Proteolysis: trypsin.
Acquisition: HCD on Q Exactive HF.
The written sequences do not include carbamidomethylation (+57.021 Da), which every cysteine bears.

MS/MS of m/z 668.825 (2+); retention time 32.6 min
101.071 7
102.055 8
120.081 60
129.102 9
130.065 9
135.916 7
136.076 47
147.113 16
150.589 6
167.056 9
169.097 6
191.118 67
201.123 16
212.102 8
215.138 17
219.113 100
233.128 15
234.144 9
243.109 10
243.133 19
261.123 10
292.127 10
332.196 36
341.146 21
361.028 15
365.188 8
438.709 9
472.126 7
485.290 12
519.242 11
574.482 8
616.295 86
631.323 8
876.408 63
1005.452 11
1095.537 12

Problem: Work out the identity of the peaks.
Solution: y1 +K = 147.113 | y4 +NEE = 519.242 | y5 +P = 616.295 | y7 +PY = 876.408 | y7++ = 438.709 | y8 +E = 1005.452 | b2 +AF = 219.113 | b3 +L = 332.196 | y1-H2O = 129.102 | a2 = 191.118 | internal PN = 212.102 | internal LE-CO = 215.138 | internal PY-CO = 233.128 | internal LE = 243.133 | internal PY = 261.123 | internal PNE = 341.146 | immonium E = 102.055 | immonium F = 120.081 | immonium Y = 136.076

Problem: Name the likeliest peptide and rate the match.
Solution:
- AFLEPYPNEEK	99%

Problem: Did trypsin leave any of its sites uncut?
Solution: None present.

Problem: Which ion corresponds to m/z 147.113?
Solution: That's y1 at m/z 147.113, in other words the last residue (K), charge 1+.

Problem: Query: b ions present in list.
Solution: b2 and b3.